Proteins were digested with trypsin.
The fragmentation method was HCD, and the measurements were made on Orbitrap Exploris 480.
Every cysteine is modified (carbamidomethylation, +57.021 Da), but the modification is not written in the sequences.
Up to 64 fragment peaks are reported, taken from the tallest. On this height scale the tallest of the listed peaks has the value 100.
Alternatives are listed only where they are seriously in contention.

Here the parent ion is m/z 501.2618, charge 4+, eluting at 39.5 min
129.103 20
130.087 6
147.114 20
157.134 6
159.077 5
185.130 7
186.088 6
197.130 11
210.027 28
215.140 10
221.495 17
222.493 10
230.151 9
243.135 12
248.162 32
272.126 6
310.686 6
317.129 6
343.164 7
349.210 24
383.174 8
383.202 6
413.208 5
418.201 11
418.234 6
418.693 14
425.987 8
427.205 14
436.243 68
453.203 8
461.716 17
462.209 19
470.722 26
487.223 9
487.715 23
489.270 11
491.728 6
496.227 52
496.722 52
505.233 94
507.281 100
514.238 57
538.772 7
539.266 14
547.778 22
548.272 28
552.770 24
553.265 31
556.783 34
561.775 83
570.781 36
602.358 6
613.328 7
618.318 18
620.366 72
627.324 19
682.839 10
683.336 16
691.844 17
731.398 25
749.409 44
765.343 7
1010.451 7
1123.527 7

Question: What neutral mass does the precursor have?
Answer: Take the m/z, subtract 1.00728, multiply what remains by 4, and you get 2001.018 Da.

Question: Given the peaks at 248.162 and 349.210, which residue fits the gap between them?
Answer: Peak-to-peak difference 101.048; matches threonine (T), residue mass 101.048.

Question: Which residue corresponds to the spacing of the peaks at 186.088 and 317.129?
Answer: Spacing 131.041 -> methionine (M), residue mass 131.040.

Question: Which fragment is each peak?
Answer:
129.103	y1-H2O
130.087	y1-NH3
147.114	y1
157.134	internal LA-CO
159.077	internal AS
185.130	internal LA
186.088	b2
215.140	internal LE-CO
230.151	y2-H2O
243.135	internal LE
248.162	y2
310.686	y6²⁺
317.129	b3
343.164	b10³⁺
349.210	y3
383.174	b7-NH3²⁺
418.201	b8-H2O²⁺
418.234	y4-H2O
418.693	b8-NH3²⁺
427.205	b8²⁺
436.243	y4
461.716	b9-H2O²⁺
462.209	b9-NH3²⁺
470.722	b9²⁺
489.270	y5-H2O
505.233	b10-H2O²⁺
507.281	y5
514.238	b10²⁺
561.775	b11-H2O²⁺
570.781	b11²⁺
602.358	y6-H2O
618.318	b12-H2O²⁺
620.366	y6
627.324	b12²⁺
682.839	b13-H2O²⁺
683.336	b13-NH3²⁺
691.844	b13²⁺
731.398	y7-H2O
749.409	y7
765.343	b7-NH3
1010.451	b10-NH3
1123.527	b11-NH3

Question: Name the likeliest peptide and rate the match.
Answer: QGMKAEHASSLLELASTTK (near certain)

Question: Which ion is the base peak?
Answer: Peak m/z 507.281 -> y5: the last 5 residues (ASTTK), charge 1+.

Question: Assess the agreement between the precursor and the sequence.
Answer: Calculation gives m/z 501.2623, hence an error of -1.0 ppm.

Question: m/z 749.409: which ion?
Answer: Assignment for m/z 749.409: y7, i.e. the last 7 residues (ELASTTK), charge 1+.

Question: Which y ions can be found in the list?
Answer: y1, y2, y3, y4, y5, y6 and y7.